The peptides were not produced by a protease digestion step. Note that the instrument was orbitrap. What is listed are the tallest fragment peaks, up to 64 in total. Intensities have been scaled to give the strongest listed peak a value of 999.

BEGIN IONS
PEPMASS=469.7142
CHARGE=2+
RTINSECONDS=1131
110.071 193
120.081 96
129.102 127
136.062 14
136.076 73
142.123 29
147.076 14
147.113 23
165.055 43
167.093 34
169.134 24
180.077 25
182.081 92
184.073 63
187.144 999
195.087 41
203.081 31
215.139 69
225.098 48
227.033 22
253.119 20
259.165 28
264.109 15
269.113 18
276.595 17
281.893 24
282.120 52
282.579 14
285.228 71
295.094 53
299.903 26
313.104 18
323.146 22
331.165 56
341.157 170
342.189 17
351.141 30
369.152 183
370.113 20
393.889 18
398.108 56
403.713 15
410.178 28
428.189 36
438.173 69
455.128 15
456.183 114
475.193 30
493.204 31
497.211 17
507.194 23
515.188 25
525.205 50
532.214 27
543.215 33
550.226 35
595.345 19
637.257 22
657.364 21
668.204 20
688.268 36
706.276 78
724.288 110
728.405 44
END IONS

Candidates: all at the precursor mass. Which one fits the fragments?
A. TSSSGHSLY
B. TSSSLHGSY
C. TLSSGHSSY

C fits best.

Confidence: 99%
What each peak is: {"187.144": "a2", "110.071": "H immonium", "369.152": "SSGH internal", "724.288": "y7", "182.081": "y1", "706.276": "y7-H2O", "136.076": "Y immonium", "215.139": "b2", "282.120": "SGH internal", "225.098": "HS internal", "195.087": "GH internal", "550.226": "y5", "167.093": "GH-CO internal", "493.204": "y4", "475.193": "y4-H2O", "532.214": "y5-H2O", "637.257": "y6", "269.113": "y2", "264.109": "SGH-H2O internal"}